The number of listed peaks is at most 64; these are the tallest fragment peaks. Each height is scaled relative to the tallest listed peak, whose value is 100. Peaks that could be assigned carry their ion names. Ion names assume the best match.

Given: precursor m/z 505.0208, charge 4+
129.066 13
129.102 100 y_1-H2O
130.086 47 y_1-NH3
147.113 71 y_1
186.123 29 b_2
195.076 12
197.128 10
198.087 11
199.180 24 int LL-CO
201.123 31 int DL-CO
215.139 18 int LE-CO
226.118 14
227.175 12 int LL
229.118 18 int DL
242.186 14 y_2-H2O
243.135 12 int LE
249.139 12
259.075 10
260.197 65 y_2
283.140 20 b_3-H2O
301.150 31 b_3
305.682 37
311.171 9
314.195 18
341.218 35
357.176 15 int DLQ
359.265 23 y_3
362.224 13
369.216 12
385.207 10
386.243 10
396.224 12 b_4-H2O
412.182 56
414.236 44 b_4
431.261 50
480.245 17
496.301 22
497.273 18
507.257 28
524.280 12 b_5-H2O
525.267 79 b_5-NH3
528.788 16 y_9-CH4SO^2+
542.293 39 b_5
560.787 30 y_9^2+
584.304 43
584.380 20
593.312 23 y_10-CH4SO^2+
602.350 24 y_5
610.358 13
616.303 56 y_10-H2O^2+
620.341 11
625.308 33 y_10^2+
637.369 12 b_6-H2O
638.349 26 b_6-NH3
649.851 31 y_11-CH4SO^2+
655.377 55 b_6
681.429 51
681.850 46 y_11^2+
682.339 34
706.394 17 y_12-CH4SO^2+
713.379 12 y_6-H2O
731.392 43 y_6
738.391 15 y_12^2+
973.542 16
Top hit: GKDLQLLEM[+15.9949]NKENEVLK
ID confidence: near certain
Molecular formula: C86H149N23O30S
Calculated mass: 2016.0561 Da
Matched intensity: 66%
Neutral mass: 2016.054 Da
Residues whose order the peaks leave open: G1-K2, M9-K11, N13-E14

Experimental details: Taxon: Homo sapiens. The protease used was trypsin. These are HCD spectra.